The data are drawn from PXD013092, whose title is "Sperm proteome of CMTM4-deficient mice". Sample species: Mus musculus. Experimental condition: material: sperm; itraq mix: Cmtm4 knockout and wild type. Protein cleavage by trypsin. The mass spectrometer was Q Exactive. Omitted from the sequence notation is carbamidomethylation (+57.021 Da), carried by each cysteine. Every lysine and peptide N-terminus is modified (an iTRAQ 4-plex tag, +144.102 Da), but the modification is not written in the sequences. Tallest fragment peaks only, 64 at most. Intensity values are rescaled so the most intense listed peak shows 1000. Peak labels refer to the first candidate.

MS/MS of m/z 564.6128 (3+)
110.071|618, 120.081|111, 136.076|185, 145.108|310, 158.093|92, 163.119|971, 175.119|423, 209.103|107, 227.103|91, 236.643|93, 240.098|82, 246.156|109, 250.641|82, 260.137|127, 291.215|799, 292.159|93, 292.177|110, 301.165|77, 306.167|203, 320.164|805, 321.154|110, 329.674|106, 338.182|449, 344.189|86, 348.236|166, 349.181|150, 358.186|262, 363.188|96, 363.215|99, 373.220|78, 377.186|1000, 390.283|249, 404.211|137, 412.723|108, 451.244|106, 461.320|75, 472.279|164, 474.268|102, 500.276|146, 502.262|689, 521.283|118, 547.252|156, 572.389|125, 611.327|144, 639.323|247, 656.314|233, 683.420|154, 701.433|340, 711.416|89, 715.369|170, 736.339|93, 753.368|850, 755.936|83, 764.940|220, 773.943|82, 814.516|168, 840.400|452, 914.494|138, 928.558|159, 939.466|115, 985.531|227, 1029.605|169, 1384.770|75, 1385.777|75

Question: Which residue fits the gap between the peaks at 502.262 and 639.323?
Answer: Taking the difference yields 137.061, in agreement with histidine (H), residue mass 137.059.

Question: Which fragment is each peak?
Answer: 377.186 b5++, 753.368 b5, 320.164 b4++, 502.262 b3, 110.071 imm H, 840.400 y7, 175.119 y1, 145.108 cleaved tag, 639.323 b4, 656.314 y5, 136.076 imm Y, 611.327 a4, 260.137 b1, 939.466 b7, 120.081 imm F, 474.268 a3, 736.339 b5-NH3, 158.093 y1-NH3, 373.220 b2

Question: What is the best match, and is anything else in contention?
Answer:
1. DLEHNVSPGYNFR [99%]